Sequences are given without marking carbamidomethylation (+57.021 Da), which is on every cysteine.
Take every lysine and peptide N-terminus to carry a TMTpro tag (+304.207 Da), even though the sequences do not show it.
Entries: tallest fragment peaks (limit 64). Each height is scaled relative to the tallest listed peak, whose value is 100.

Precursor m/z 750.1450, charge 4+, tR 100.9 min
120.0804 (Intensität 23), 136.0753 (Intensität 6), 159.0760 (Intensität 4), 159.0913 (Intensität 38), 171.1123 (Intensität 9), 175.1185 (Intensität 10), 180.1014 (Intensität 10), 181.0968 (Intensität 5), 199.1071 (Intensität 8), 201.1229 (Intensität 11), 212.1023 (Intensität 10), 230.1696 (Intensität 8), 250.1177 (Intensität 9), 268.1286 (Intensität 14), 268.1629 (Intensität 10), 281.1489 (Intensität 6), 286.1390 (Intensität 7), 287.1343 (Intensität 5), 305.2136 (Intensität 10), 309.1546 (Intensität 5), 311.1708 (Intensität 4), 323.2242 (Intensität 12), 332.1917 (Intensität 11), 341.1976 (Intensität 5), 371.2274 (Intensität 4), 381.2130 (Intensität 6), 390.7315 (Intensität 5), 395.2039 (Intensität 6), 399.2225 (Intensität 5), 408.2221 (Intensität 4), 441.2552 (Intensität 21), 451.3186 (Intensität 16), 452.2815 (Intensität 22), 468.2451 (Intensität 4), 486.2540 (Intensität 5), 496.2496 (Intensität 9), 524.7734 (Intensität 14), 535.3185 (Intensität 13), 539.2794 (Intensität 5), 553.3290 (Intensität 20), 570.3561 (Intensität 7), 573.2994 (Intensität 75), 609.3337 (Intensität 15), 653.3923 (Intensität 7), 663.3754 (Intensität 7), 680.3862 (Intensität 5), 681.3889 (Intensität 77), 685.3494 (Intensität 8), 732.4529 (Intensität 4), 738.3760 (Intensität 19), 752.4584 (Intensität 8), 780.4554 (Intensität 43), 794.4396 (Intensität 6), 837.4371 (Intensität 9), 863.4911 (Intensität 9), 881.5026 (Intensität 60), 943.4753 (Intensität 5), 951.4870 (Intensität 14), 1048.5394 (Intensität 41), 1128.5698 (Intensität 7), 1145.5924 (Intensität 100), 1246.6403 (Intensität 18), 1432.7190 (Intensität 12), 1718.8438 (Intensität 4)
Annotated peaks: {"y1": 175.1185, "y3": 395.2039, "y4": 496.2496, "y5": 609.3337, "y6": 738.3760, "y7": 837.4371, "y8": 951.4870, "y9": 1048.5394, "y9^2": 524.7734, "y10": 1145.5924, "y10^2": 573.2994, "y11": 1246.6403, "y12": 1432.7190, "y15": 1718.8438, "b1": 452.2815, "b2": 553.3290, "b3": 681.3889, "b4": 780.4554, "b5": 881.5026, "y10-17": 1128.5698, "b2-18": 535.3185, "b3-18": 663.3754, "b5-18": 863.4911, "a3": 653.3923, "a4": 752.4584, "internal SA": 159.0760, "internal TP-28": 171.1123, "internal TP-18": 181.0968, "internal TP": 199.1071, "internal VT": 201.1229, "internal PN": 212.1023, "internal PTS-18": 268.1286, "internal PTS": 286.1390, "internal SAQ": 287.1343, "internal PPN": 309.1546, "internal PNV": 311.1708, "internal VTPT": 399.2225, "internal PPNV": 408.2221, "internal PTSLS": 486.2540, "Imm-F": 120.0804, "Imm-Y": 136.0753, "Imm-W": 159.0913, "tag ion": 305.2136}
Rank 1: FTQVTPTSLSAQWTPPNVQ[+0.9840]LTGYR - 0.99
Modifications: deamidation on Q19 | Calculated mass: 2996.5568 Da | Explained intensity: 83% | Backbone bonds with an ion: 17 of 23 | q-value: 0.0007 | From protein: Fibronectin (FN1, P02751) | Location: 1821-1844 | Taxon: Homo sapiens

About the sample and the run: The biological material was derived from Homo sapiens. Proteolytic enzyme: trypsin. How were the spectra acquired? On Orbitrap Exploris 480, using HCD.